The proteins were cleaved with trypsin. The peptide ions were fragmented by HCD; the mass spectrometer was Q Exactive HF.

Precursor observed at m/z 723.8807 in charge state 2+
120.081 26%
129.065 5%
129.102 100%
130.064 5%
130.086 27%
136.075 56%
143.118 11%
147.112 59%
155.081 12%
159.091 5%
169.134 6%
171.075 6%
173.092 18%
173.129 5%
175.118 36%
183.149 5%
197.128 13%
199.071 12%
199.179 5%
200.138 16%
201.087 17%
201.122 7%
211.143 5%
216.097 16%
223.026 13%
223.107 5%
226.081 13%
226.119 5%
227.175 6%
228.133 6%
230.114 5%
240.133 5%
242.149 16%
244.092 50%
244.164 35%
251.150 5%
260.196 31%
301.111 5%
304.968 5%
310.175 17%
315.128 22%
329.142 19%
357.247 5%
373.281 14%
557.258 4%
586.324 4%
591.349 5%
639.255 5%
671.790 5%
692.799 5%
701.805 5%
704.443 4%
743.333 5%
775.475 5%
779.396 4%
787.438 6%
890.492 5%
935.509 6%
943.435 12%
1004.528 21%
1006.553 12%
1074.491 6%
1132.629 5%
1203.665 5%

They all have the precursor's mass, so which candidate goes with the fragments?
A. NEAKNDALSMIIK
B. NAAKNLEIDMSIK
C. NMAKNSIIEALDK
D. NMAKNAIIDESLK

NEAKNDALSMIIK, candidate A. b and y ions that find a matching peak: 16 for A, 2 for B, 1 for C and 2 for D.

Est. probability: 0.99
Fragment annotation:
ion	m/z
y1-H2O	129.10
y1-NH3	130.09
y1	147.11
a2	216.10
b2-H2O	226.08
b2	244.09
y2	260.20
internal-NDA	301.11
b3	315.13
y3	373.28
b5	557.26
y5	591.35
y6	704.44
b7	743.33
y7	775.48
y8	890.49
b9	943.44
y9	1004.53
b10	1074.49
y10	1132.63
y11	1203.67